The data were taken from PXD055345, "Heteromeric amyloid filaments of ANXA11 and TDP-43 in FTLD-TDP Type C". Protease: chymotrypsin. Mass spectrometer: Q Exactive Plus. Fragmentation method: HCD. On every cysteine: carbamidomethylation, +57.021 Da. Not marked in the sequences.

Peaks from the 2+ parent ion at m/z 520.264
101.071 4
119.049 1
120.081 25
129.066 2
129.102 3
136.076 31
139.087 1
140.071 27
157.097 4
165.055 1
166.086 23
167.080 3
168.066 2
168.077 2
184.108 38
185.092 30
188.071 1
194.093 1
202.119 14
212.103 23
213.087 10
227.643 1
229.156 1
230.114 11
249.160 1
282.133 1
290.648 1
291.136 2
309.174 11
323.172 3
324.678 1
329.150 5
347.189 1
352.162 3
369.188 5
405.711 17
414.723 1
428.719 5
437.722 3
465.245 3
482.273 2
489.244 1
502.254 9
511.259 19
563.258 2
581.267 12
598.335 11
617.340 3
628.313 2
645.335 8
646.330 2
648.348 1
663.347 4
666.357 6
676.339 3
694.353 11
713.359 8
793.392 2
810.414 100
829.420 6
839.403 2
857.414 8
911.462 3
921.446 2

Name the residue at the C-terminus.
The residue is phenylalanine (F).

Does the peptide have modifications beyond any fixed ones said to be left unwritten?
No reportable modification.

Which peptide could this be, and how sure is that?
QTPDRLYF (0.99)

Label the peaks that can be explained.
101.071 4 a1
119.049 1 none
120.081 25 F immonium
129.066 2 none
129.102 3 none
136.076 31 Y immonium
139.087 1 none
140.071 27 none
157.097 4 none
165.055 1 none
166.086 23 y1
167.080 3 none
168.066 2 none
168.077 2 none
184.108 38 none
185.092 30 none
188.071 1 none
194.093 1 none
202.119 14 a2
212.103 23 b2-H2O
213.087 10 b2-NH3
227.643 1 none
229.156 1 none
230.114 11 b2
249.160 1 none
282.133 1 none
290.648 1 b5-H2O++
291.136 2 b5-NH3++
309.174 11 none
323.172 3 none
324.678 1 none
329.150 5 y2
347.189 1 b6-H2O++
352.162 3 none
369.188 5 internal PDR
405.711 17 y6++
414.723 1 none
428.719 5 b7-H2O++
437.722 3 b7++
465.245 3 none
482.273 2 internal PDRL
489.244 1 none
502.254 9 none
511.259 19 precursor-H2O++
563.258 2 none
581.267 12 b5-NH3
598.335 11 y4
617.340 3 none
628.313 2 none
645.335 8 internal PDRLY
646.330 2 none
648.348 1 none
663.347 4 none
666.357 6 none
676.339 3 none
694.353 11 b6-NH3
713.359 8 y5
793.392 2 y6-NH3
810.414 100 y6
829.420 6 none
839.403 2 none
857.414 8 b7-NH3
911.462 3 y7
921.446 2 none